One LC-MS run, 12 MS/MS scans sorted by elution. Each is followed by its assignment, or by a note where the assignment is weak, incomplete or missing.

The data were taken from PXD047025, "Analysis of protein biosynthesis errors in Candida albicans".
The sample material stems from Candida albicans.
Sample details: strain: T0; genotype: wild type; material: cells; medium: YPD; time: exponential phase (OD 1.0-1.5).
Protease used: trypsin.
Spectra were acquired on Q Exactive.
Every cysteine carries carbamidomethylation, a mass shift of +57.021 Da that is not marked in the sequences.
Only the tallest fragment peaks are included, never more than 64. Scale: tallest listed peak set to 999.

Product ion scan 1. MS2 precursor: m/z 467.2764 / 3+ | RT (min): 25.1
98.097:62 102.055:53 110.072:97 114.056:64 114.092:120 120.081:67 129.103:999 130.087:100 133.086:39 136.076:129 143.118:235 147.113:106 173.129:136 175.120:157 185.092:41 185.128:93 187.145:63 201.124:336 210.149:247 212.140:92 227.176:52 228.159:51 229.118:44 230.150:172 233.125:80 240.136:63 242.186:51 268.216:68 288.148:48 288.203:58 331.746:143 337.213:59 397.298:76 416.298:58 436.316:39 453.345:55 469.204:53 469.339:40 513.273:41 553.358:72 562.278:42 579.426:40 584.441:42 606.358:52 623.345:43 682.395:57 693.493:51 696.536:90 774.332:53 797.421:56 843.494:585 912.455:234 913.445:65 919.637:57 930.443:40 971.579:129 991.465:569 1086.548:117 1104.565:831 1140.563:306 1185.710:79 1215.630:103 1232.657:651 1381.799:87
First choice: [Acetyl]-ATTLKPETLQKK - good, 90%
Mass error: -0.6 ppm
Intensity explained: 24%
Explained peaks: {"102.055": "imm(E)", "114.056": "b1", "129.103": "y1-H2O", "130.087": "y1-NH3", "147.113": "y1", "843.494": "y7", "971.579": "y8", "1185.710": "y10"}

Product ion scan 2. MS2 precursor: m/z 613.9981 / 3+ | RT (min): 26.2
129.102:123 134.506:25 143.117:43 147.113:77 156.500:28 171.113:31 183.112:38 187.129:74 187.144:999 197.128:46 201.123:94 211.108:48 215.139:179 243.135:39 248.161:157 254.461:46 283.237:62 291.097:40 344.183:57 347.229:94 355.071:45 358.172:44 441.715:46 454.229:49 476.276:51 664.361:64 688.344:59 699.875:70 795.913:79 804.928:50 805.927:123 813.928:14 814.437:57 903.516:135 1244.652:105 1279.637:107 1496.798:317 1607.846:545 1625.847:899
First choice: TIEVATANHKDAIEVTK - good, 90%
Mass error: -0.7 ppm
Intensity explained: 77%
Explained peaks: {"129.102": "y1-H2O", "143.117": "int VA-CO", "147.113": "y1", "171.113": "int VA", "183.112": "int VT-H2O", "187.144": "a2", "197.128": "b2-H2O", "201.123": "int VT", "215.139": "b2", "243.135": "int IE", "248.161": "y2", "344.183": "b3", "347.229": "y3", "358.172": "int ATAN", "476.276": "y4", "903.516": "y8", "1496.798": "y14", "1607.846": "y15-H2O", "1625.847": "y15"}

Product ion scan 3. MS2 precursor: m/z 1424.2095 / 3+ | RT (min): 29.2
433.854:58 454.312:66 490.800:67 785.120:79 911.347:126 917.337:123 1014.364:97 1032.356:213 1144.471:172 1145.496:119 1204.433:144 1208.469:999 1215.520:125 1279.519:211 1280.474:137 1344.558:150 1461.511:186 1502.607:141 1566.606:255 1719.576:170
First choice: NRDGDDDEDGDEQEEGNATQAQEGEGTEAPAEDRM[Oxidation]ETDE - tentative, 60%
Explained peaks: {"911.347": "y7", "917.337": "b8", "1014.364": "b9-H2O", "1032.356": "b9", "1208.469": "y10", "1215.520": "y11-CH4SO", "1279.519": "y11", "1344.558": "y12-CH4SO", "1461.511": "b13", "1566.606": "y14", "1719.576": "b15"}

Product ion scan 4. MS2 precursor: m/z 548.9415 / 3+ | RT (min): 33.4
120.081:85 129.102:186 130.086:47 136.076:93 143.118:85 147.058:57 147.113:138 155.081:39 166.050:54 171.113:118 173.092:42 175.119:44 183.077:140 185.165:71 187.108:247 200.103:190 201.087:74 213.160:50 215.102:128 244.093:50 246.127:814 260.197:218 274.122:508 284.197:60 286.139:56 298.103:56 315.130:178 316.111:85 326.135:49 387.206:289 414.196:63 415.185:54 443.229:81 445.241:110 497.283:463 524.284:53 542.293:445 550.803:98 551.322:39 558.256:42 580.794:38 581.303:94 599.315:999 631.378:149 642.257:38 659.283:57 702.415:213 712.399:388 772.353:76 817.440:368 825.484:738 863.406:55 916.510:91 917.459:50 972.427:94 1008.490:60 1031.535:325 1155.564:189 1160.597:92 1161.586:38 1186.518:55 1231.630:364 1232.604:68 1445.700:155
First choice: AQDVAEDVDAGAKDIK - firm, 99%
Mass error: +1.5 ppm
Intensity explained: 27%
Explained peaks: {"129.102": "y1-H2O", "130.086": "y1-NH3", "147.113": "y1", "183.077": "b2-NH3", "200.103": "b2", "244.093": "int DAG", "260.197": "y2", "286.139": "int DVA", "298.103": "b3-NH3", "315.130": "b3", "316.111": "int AED", "414.196": "b4", "415.185": "int DVAE", "580.794": "y11²⁺", "631.378": "y6", "702.415": "y7", "817.440": "y8", "916.510": "y9", "1031.535": "y10", "1445.700": "y14"}

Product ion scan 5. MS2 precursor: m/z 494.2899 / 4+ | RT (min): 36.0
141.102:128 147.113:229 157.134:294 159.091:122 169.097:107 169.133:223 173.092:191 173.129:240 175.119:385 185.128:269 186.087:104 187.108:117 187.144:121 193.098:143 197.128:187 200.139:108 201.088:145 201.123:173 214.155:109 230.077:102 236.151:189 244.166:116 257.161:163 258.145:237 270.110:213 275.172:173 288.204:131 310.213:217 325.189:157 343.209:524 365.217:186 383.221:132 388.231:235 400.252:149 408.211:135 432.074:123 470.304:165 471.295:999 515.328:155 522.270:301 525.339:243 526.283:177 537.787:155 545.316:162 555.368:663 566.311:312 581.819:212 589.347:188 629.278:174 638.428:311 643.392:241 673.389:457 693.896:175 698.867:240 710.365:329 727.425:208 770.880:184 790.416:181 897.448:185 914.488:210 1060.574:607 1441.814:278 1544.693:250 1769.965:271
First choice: SLKPVLLTAHQDTVPVQK - good, 90%
Mass error: -0.2 ppm
Intensity explained: 27%
Explained peaks: {"147.113": "y1", "173.129": "a2", "201.123": "b2", "236.151": "y4²⁺", "257.161": "y2-H2O", "258.145": "y2-NH3", "275.172": "y2", "310.213": "int PVL", "325.189": "int PVQ", "471.295": "y4", "525.339": "b5", "526.283": "y9²⁺", "638.428": "b6", "693.896": "b13-H2O²⁺", "914.488": "y8"}

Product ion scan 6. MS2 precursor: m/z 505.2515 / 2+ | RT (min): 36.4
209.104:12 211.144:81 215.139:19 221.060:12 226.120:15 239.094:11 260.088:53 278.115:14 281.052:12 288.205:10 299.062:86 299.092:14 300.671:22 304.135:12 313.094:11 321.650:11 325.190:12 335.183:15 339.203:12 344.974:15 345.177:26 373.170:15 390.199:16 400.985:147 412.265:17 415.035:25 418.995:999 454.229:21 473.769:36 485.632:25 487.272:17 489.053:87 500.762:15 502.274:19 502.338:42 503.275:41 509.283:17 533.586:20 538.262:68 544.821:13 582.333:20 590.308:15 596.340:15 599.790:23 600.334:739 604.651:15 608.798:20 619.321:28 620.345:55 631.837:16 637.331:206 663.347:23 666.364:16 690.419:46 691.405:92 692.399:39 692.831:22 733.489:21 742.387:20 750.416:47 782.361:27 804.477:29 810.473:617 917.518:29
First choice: SGDIVESFR - good, 90%
Mass error: +0.8 ppm
Intensity explained: 11%
Explained peaks: {"260.088": "b3", "345.177": "a4", "373.170": "b4", "454.229": "b5-H2O", "538.262": "y4", "619.321": "y5-H2O", "637.331": "y5", "750.416": "y6"}

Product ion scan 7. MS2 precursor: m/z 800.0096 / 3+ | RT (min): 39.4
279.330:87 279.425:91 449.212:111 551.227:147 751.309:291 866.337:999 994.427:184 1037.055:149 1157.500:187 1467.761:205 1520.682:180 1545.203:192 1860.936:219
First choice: SDDGEKYAFVEYKDAESCER - good, 90%
Mass error: +0.1 ppm
Intensity explained: 59%
Explained peaks: {"551.227": "y4", "751.309": "y6", "866.337": "b8", "994.427": "y8", "1157.500": "y9"}

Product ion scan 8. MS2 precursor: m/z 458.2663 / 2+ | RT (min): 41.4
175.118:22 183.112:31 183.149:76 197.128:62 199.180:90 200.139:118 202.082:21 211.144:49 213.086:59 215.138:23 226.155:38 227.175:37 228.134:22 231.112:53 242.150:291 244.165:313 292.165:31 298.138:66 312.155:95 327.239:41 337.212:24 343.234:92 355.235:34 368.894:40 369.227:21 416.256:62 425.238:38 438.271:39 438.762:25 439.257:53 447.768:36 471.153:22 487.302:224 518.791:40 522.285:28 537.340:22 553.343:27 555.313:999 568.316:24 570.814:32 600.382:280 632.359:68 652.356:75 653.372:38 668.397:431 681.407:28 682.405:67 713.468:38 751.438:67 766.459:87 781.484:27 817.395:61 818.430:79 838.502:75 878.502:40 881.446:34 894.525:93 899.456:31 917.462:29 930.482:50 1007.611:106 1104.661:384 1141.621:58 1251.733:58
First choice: DSLLALQR - good, 90%
Mass error: -0.5 ppm
Intensity explained: 12%
Explained peaks: {"175.118": "y1", "298.138": "b3-H2O", "416.256": "y3", "487.302": "y4", "600.382": "y5", "713.468": "y6"}

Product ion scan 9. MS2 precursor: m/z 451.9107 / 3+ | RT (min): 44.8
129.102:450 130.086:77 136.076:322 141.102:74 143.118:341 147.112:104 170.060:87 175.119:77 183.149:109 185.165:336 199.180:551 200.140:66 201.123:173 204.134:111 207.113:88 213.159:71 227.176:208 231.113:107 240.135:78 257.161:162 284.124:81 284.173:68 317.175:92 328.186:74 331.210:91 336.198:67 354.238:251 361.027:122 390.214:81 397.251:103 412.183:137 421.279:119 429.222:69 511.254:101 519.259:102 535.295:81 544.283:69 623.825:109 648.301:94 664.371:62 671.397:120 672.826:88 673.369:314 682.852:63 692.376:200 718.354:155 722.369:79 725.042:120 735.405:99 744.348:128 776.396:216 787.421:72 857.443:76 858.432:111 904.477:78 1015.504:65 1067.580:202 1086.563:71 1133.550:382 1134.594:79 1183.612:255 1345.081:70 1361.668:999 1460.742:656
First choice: GLPADQVFELHK - good, 90%
Mass error: +1.0 ppm
Intensity explained: 19%
Explained peaks: {"129.102": "y1-H2O", "130.086": "y1-NH3", "143.118": "a2", "147.112": "y1", "284.173": "y2", "328.186": "y5-H2O²⁺", "397.251": "y3", "673.369": "y5", "1015.504": "y8", "1086.563": "y9", "1183.612": "y10"}
Probably co-isolated: IILVDINDKKEEWGK (4+), giving y2 204.134, b2 227.176, y3 390.214, y4 519.259, y5 648.301, y6 776.396, y11 1361.668, y12 1460.742

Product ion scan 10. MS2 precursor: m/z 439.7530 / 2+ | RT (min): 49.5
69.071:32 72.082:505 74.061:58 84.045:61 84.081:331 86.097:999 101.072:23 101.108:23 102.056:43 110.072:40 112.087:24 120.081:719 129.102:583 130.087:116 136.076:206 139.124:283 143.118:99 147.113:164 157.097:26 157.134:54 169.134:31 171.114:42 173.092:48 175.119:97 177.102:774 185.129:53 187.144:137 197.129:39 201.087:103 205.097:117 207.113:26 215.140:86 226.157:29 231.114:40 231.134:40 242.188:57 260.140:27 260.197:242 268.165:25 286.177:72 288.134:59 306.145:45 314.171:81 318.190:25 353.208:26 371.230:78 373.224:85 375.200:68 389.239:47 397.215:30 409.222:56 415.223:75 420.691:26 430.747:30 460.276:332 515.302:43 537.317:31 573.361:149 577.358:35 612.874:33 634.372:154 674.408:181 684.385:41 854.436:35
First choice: GFTLAELK - firm, 99%
Mass error: +0.6 ppm
Intensity explained: 72%
Explained peaks: {"74.061": "imm(T)", "84.045": "imm(E-H2O)", "84.081": "imm(K-NH3)", "86.097": "imm(L/I)", "101.108": "imm(K)", "102.056": "imm(E)", "120.081": "imm(F)", "129.102": "y1-H2O", "130.087": "y1-NH3", "147.113": "y1", "157.134": "int LA-CO", "173.092": "int AE-CO", "177.102": "a2", "185.129": "int LA", "187.144": "int TL-CO", "197.129": "int TL-H2O", "201.087": "int AE", "205.097": "b2", "215.140": "int TL", "242.188": "y2-H2O", "260.197": "y2", "268.165": "int TLA-H2O", "286.177": "int TLA", "288.134": "b3-H2O", "306.145": "b3", "314.171": "int LAE", "371.230": "y3-H2O", "389.239": "y3", "430.747": "prec-H2O²⁺", "460.276": "y4", "573.361": "y5", "674.408": "y6"}

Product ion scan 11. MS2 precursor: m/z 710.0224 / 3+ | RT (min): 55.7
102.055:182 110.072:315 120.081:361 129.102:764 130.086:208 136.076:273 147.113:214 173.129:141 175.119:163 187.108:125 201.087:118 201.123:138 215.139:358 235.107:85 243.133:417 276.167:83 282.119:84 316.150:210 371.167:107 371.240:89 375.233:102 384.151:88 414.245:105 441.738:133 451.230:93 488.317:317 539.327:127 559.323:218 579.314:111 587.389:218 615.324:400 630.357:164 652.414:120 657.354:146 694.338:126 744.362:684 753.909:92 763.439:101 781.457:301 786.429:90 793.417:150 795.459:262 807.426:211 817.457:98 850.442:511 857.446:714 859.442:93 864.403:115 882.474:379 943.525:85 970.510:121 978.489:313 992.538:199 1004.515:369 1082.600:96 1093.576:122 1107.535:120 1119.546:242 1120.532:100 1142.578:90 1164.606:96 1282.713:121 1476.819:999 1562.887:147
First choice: IEIEIDNDNENNQVLVTR - good, 90%
Mass error: +0.5 ppm
Intensity explained: 14%
Explained peaks: {"102.055": "imm(E)", "175.119": "y1", "215.139": "a2", "243.133": "b2", "276.167": "y2", "375.233": "y3", "488.317": "y4", "587.389": "y5", "943.525": "y8"}
Probably co-isolated: VSLDFIESNPAAR (2+), giving b2 187.108, y4 414.245, y6 615.324, y7 744.362, y8 857.446, y9 1004.515, y10 1119.546

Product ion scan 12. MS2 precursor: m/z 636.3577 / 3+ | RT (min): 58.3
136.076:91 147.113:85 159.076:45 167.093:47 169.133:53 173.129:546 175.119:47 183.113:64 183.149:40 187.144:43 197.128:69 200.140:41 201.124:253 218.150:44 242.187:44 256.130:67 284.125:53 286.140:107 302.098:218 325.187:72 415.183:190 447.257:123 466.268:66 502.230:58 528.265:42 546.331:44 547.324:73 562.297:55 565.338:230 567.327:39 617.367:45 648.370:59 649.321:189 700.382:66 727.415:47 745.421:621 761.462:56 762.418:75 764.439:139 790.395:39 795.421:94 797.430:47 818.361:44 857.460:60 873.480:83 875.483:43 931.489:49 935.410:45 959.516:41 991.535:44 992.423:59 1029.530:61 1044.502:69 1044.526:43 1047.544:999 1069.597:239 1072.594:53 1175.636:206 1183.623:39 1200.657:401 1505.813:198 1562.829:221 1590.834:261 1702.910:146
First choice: SSVPPASLVPVQPTALTSR - good, 90%
Mass error: -0.6 ppm
Intensity explained: 16%
Explained peaks: {"175.119": "y1", "256.130": "b3-H2O", "547.324": "y5", "648.370": "y6", "727.415": "y7-H2O", "745.421": "y7", "873.480": "y8", "1069.597": "y10"}